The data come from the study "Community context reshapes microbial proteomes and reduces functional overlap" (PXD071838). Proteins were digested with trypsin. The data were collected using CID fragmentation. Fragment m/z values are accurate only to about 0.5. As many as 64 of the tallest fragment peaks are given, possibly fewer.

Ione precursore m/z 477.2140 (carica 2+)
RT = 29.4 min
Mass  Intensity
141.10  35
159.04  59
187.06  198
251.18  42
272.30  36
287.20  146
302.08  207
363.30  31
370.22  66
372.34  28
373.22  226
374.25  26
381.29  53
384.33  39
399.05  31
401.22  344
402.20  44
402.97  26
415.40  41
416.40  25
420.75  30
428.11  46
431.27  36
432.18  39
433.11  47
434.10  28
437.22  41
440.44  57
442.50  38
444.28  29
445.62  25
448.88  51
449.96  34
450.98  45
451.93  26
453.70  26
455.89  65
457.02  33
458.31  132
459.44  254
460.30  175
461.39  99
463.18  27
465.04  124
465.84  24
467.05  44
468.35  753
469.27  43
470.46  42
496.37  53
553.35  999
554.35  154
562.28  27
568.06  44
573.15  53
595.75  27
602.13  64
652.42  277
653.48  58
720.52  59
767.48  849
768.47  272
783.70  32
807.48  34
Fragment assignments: [(381.29, "y3+ +FSK"), (496.37, "y4+ +D"), (553.35, "y5+ +G"), (652.42, "y6+ +V"), (767.48, "y7+ +D"), (187.06, "b2+ +GE"), (302.08, "b3+ +D"), (401.22, "b4+ +V"), (458.31, "b5+ +G"), (807.48, "b8+ +DFS"), (363.30, "y3-H2O+"), (373.22, "a4+"), (468.35, "p-H2O++"), (402.20, "b4+ M+1"), (554.35, "y5+ M+1"), (653.48, "y6+ M+1"), (768.47, "y7+ M+1")]
Ranking: {"GEDVGDFSK": "almost certain, 99%"}
Modifications: none
Elemental formula: C40H60N10O17
Mass error: -0.4 ppm
Bonds covered: 6 of 8
Species: Butyrivibrio fibrisolvens
Residues whose order the peaks leave open: G1-E2, F7-S8